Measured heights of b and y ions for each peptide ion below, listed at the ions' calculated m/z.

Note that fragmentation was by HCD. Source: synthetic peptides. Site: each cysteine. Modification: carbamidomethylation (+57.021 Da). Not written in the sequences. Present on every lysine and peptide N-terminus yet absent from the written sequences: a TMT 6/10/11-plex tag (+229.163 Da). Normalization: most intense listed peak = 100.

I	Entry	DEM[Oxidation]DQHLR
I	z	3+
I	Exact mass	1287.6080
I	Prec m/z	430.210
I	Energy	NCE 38
'175.119','80' y(1)
'213.135','42' y(3)^2
'277.164','3' y(4)^2
'288.203','100' y(2)
'334.677','4' y(5)^2
'345.197','53' b(1)
'425.262','79' y(3)
'474.240','99' b(2)
'553.320','23' y(4)
'621.275','9' b(3)
'668.347','13' y(5)
'736.302','11' b(4)
'864.361','3' b(5)
END

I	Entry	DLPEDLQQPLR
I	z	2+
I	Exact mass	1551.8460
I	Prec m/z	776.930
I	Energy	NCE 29
'175.119','19' y(1)
'345.197','70' b(1)
'385.256','15' y(3)
'458.281','66' b(2)
'513.314','5' y(4)
'548.293','2' y(9)^2
'555.334','2' b(3)
'604.835','2' y(10)^2
'641.373','4' y(5)
'684.377','9' b(4)
'754.457','100' y(6)
'799.404','90' b(5)
'869.484','10' y(7)
'912.488','8' b(6)
'998.527','2' y(8)
'1040.546','11' b(7)
'1095.579','52' y(9)
'1168.605','14' b(8)
'1208.663','19' y(10)
'1378.742','3' b(10)
END

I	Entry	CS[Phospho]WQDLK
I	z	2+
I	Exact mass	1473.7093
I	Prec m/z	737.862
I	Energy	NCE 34
'376.276','50' y(1)
'390.201','43' b(1)
'489.360','100' y(2)
'557.199','5' b(2)
'604.387','23' y(3)
'732.445','20' y(4)
'871.337','6' b(4)
'918.525','30' y(5)
'986.364','11' b(5)
'1099.448','3' b(6)
END

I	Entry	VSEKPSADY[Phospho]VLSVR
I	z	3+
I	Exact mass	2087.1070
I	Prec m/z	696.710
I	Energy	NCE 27
'175.119','78' y(1)
'274.187','16' y(2)
'329.239','25' b(1)
'361.219','14' y(3)
'451.789','99' b(4)^2
'543.832','12' b(6)^2
'545.313','23' b(3)
'579.350','18' b(7)^2
'636.864','100' b(8)^2
'758.378','17' b(9)^2
'772.408','22' y(11)^2
'807.913','20' b(10)^2
'816.402','33' y(6)
'864.455','31' b(11)^2
'880.445','24' y(13)^2
'907.971','17' b(12)^2
'957.505','14' b(13)^2
'1186.550','23' y(10)
END

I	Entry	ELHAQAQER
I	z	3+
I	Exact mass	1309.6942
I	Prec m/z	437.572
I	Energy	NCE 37
'175.119','31' y(1)
'304.162','7' y(2)
'305.182','50' b(3)^2
'340.700','6' b(4)^2
'359.213','60' b(1)
'404.729','9' b(5)^2
'420.210','7' y(7)^2
'432.220','10' y(3)
'472.297','100' b(2)
'503.257','39' y(4)
'609.356','15' b(3)
'631.316','32' y(5)
'680.393','6' b(4)
'702.353','40' y(6)
'839.412','3' y(7)
END